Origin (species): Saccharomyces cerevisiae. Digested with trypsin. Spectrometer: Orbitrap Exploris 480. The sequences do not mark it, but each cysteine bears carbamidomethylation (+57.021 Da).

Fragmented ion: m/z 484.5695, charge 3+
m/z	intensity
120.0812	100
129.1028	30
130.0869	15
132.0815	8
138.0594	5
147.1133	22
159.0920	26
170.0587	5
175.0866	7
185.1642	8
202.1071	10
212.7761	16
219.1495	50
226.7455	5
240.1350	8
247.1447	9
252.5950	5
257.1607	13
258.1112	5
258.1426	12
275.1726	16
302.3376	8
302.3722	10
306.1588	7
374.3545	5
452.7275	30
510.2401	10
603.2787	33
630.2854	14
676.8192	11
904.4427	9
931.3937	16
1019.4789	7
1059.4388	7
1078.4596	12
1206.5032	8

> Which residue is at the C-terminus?
K, lysine.

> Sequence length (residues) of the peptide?
11 residues long.

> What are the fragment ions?
147.1133 [y1], 275.1726 [y2], 904.4427 [y7], 452.7275 [y7²⁺], 1019.4789 [y8], 510.2401 [y8²⁺], 603.2787 [y9²⁺], 676.8192 [y10²⁺], 247.1447 [b2], 129.1028 [y1-H2O], 130.0869 [y1-NH3], 257.1607 [y2-H2O], 258.1426 [y2-NH3], 630.2854 [y5-NH3], 219.1495 [a2], 258.1112 [int. EQ], 120.0812 [immonium F], 159.0920 [immonium W]

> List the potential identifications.
1. VFWDTRNEEQK | 99%

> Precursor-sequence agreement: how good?
Compared with the calculated m/z (484.5686), the error amounts to +1.8 ppm.